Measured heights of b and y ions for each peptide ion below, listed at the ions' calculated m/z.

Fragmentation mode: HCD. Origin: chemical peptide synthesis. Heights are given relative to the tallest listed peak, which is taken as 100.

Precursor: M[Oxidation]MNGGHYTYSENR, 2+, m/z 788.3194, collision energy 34
175.119 26 y1+
279.083 15 b2+
289.162 43 y2+
505.237 28 y4+
535.239 19 y8++
592.260 17 y10++
644.228 8 b6+
649.281 15 y11++
668.300 43 y5+
769.348 78 y6+
932.411 100 y7+
1069.470 34 y8+
1126.491 16 y9+
1183.513 32 y10+
1297.556 35 y11+

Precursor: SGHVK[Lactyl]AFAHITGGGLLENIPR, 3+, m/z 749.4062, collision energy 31
145.061 15 b2+
175.119 72 y1+
272.172 47 y2+
282.120 73 b3+
381.188 24 b4+
385.256 5 y3+
400.208 4 b7++
435.727 12 b8++
499.299 22 y4+
504.257 100 b9++
560.799 4 b10++
581.304 20 b5+
611.322 21 b11++
620.356 2 y12++
628.341 32 y5+
688.886 2 y13++
696.855 9 b14++
741.425 12 y6+
753.397 3 b15++
799.410 13 b7+
809.939 6 b16++
833.457 5 y16++
854.509 6 y7+
870.447 42 b8+
933.515 24 y17++
968.552 23 y9+
1007.506 17 b9+
1025.574 33 y10+
1036.550 9 b20++
1126.621 87 y11+
1239.706 30 y12+
1392.702 4 b14+
1447.802 2 y14+

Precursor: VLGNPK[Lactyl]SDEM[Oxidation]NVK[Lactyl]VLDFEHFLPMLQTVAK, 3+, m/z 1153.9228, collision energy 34
147.113 17 y1+
213.160 59 b2+
218.150 41 y2+
270.181 68 b3+
317.218 18 y3+
384.224 25 b4+
418.266 34 y4+
481.277 10 b5+
546.325 16 y5+
642.860 11 y11++
659.409 12 y6+
681.393 9 b6+
887.502 100 y8+
944.505 5 y16++
1000.586 35 y9+
1012.495 5 b9+
1044.564 11 y17++
1088.528 14 b18++
1147.654 23 y10+
1230.591 6 b20++
1284.713 15 y11+
1372.641 11 b12+
1413.756 8 y12+
1560.824 14 y13+
1675.851 13 y14+
1788.935 9 y15+

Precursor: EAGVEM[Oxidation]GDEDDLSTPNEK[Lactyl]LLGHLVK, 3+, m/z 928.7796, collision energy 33
147.113 29 y1+
201.087 8 b2+
246.181 11 y2+
258.108 23 b3+
357.177 7 b4+
359.265 11 y3+
486.219 5 b5+
496.324 15 y4+
553.346 37 y5+
611.861 3 y10++
633.255 4 b6+
660.388 51 y11++
666.430 28 y6+
710.912 6 y12++
754.428 3 y13++
779.514 25 y7+
805.303 2 b8+
810.970 4 y14++
868.483 3 y15++
925.997 3 y16++
934.346 2 b9+
979.630 18 y8+
990.518 3 y17++
1049.373 2 b10+
1076.542 3 y19++
1108.672 15 y9+
1150.060 3 y20++
1164.400 13 b11+
1222.715 14 y10+
1319.768 100 y11+
1420.816 18 y12+
1507.848 23 y13+
1620.932 4 y14+
1735.959 3 y15+
1850.986 2 y16+

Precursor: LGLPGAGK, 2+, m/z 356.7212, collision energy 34
147.113 6 y1+
171.113 17 b2+
204.134 22 y2+
215.126 9 y5++
275.171 18 y3+
284.197 1 b3+
332.193 27 y4+
429.246 100 y5+
542.330 4 y6+
599.351 12 y7+

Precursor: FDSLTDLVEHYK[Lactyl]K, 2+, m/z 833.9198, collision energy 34
147.113 78 y1+
263.103 89 b2+
347.229 36 y2+
350.135 69 b3+
510.292 37 y3+
647.351 30 y4+
776.394 29 y5+
875.462 55 y6+
988.546 74 y7+
1103.573 54 y8+
1204.621 100 y9+
1404.737 20 y11+

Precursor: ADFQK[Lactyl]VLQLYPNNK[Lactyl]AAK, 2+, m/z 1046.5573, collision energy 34
147.113 5 y1+
187.071 2 b2+
218.150 6 y2+
289.187 6 y3+
334.140 8 b3+
462.198 14 b4+
489.303 11 y4+
603.346 10 y5+
662.314 32 b5+
717.389 5 y6+
761.383 12 b6+
814.442 100 y7+
874.467 5 b7+
977.505 48 y8+
1002.525 3 b8+
1090.589 25 y9+
1115.609 4 b9+
1218.648 16 y10+
1331.732 32 y11+
1430.800 13 y12+
1630.916 3 y13+

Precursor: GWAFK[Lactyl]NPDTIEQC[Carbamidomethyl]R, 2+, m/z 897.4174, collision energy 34
175.119 51 y1+
244.108 97 b2+
315.145 100 b3+
662.330 14 b5+
776.373 7 b6+

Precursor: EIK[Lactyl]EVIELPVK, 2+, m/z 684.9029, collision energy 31
147.113 29 y1+
243.134 11 b2+
246.181 5 y2+
293.184 1 y5++
343.234 100 y3+
443.250 20 b3+
456.318 35 y4+
562.316 1 b9++
563.840 17 y9++
572.293 5 b4+
585.361 31 y5+
620.382 1 y10++
671.361 4 b5+
698.445 41 y6+
784.445 6 b6+
797.513 47 y7+
913.488 2 b7+
926.556 62 y8+
1026.572 1 b8+
1126.672 19 y9+

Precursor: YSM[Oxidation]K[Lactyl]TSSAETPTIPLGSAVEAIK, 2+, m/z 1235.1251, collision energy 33
147.113 7 y1+
251.103 3 b2+
331.234 4 y3+
398.138 6 b3+
460.277 11 y4+
559.345 4 y5+
598.254 5 b4+
630.382 6 y6+
717.414 5 y7+
743.343 7 b13++
774.436 15 y8+
984.572 100 y10+
1005.490 4 b19++
1036.560 4 y20++
1097.656 7 y11+
1295.757 40 y13+
1396.805 16 y14+
1525.847 10 y15+
1683.916 7 y17+
1770.948 4 y18+
1871.996 4 y19+

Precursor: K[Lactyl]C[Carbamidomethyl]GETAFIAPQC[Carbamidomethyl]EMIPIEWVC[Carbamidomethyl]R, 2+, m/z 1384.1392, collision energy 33
175.119 41 y1+
418.175 100 b3+
848.362 4 b14++
859.397 17 y13++

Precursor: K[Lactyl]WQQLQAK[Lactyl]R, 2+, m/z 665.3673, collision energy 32
175.119 100 y1+
375.235 6 y2+
387.203 28 b2+
408.240 5 y6++
446.272 18 y3+
472.270 5 y7++
478.253 7 b7++
515.261 22 b3+
565.309 35 y8++
574.331 20 y4+
643.320 3 b4+
687.415 29 y5+
756.404 2 b5+
815.473 29 y6+
884.462 1 b6+
943.532 46 y7+
1129.611 11 y8+